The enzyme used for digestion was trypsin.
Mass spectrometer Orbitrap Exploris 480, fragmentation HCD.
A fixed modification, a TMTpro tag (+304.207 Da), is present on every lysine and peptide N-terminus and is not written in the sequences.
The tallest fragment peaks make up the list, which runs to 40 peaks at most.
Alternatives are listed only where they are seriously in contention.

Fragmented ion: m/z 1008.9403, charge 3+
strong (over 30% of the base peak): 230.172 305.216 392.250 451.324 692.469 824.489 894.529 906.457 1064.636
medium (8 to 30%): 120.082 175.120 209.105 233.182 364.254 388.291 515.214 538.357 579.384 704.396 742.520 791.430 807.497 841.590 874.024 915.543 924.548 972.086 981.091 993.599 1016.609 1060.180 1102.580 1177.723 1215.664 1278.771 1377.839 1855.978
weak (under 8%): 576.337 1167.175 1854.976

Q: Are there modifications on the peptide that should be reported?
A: None to report.

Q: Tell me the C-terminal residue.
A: Lysine, i.e. K.

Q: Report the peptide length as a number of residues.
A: It contains 20 residues.

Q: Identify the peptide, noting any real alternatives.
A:
1. SPSQSDPVLKVTLAVSDLQK [high]

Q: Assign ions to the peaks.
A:
906.457  b6
392.250  b1
451.324  y1
894.529  y5
692.469  y3
305.216  cleaved tag
1064.636  y7
824.489  b10++
1278.771  y9
993.599  y6
1060.180  y14++
579.384  y2
874.024  b11++
924.548  b12++
1102.580  b8
1016.609  b14++
1377.839  y10
1177.723  y8
515.214  internal-PSQSD
807.497  y4
704.396  b4
1215.664  b9
981.091  b13++
742.520  internal-PVLK
841.590  internal-PVLKV
915.543  b12-H2O++
972.086  b13-H2O++
791.430  b5
364.254  a1
1167.175  b17++
576.337  b3

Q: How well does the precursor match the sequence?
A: Calc. m/z 1008.9302, error +10.0 ppm.

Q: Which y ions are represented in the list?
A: y1, y2, y3, y4, y5, y6, y7, y8, y9, y10 and y14.

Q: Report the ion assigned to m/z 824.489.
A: The signal at m/z 824.489 is annotated b10++: the first 10 residues (SPSQSDPVLK), charge 2+.